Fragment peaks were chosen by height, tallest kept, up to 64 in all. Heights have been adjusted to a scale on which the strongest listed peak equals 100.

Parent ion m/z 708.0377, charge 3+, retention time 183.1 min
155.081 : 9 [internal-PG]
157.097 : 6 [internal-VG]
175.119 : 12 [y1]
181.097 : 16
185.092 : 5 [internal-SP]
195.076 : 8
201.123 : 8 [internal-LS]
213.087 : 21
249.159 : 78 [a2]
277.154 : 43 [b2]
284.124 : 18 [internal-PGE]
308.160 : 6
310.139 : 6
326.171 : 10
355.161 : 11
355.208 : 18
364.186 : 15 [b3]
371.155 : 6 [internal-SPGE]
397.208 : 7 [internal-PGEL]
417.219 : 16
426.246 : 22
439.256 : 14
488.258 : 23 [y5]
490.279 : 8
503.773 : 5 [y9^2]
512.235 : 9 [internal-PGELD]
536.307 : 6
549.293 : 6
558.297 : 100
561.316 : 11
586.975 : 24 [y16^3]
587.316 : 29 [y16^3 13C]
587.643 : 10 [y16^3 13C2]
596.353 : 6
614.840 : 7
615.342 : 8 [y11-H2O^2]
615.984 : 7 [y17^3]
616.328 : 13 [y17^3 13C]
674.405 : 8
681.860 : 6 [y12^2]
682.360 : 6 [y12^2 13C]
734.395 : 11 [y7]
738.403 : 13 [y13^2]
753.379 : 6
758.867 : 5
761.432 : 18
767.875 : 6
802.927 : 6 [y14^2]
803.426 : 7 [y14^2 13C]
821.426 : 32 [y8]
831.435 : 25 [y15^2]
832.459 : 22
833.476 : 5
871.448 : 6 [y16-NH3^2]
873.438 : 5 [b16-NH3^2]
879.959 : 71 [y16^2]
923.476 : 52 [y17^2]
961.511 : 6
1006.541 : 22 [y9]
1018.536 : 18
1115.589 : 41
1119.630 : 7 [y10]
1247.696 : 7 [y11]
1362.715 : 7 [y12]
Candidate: YLSPGELDQIK[Carbamidomethyl]SFVGAGQR
How sure: high, 90%
Modified residues: carbamidomethylation on K11 | Calculated mass: 2121.0855 Da | Error: +2.7 ppm | Backbone bonds with an ion: 13 of 18

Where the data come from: The proteins had been digested by trypsin. Acquisition details: instrument Q Exactive, fragmentation HCD.